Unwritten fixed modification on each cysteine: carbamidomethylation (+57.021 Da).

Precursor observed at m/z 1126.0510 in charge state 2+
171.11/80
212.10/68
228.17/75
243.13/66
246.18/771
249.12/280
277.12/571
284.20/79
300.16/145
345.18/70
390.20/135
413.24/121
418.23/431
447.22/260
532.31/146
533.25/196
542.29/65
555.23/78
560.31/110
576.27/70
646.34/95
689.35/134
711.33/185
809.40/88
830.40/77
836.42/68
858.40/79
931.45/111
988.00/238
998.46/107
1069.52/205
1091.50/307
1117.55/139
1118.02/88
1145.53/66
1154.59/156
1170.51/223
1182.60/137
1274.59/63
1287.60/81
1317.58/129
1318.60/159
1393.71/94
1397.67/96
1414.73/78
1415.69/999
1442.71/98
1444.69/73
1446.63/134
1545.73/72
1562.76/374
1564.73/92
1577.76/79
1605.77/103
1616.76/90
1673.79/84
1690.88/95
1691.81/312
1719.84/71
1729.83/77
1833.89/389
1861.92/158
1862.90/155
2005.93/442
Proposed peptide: FELGLEFPNLPYYIDGDVK plus a sodium ion in place of a proton (+21.982 Da), site not determined, good, 90%
Species: Schistosoma japonicum
Measured neutral mass: 2250.087 Da
Assigned peaks: y_2 at 246.18, b_2 at 277.12, b_17 at 2005.93, y_4 at 418.23, b_15 at 1833.89, y_14 at 1691.81, a_2 at 249.12, b_4 at 447.22, y_17 2+ at 988.00, b_9 at 1069.52, y_5 at 533.25, b_6 at 711.33, y_16 at 1861.92, a_10 at 1154.59, a_5 at 532.31, int. ELG at 300.16, precursor-NH3 2+ at 1117.55, b_10 at 1182.60, b_3 at 390.20, int. ELGL at 413.24, y_16 2+ at 931.45, b_5 at 560.31, b_13 at 1605.77, b_12 at 1442.71, y_6 at 646.34, y_12 at 1393.71, y_7 at 809.40, y_14-H2O at 1673.79, int. LG at 171.11, b_7 at 858.40, int. LGL at 284.20, a_13 at 1577.76, a_7 at 830.40, y_2-H2O at 228.17, int. PN at 212.10, int. EL at 243.13, b_5-H2O at 542.29

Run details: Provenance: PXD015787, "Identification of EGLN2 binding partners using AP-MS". Sample species: Homo sapiens. Sample conditions: material: cell lysate GST pull-down; extract: GST affinity purification, tryptic peptides. Proteins were digested with trypsin. Spectra were recorded on Q Exactive using HCD fragmentation.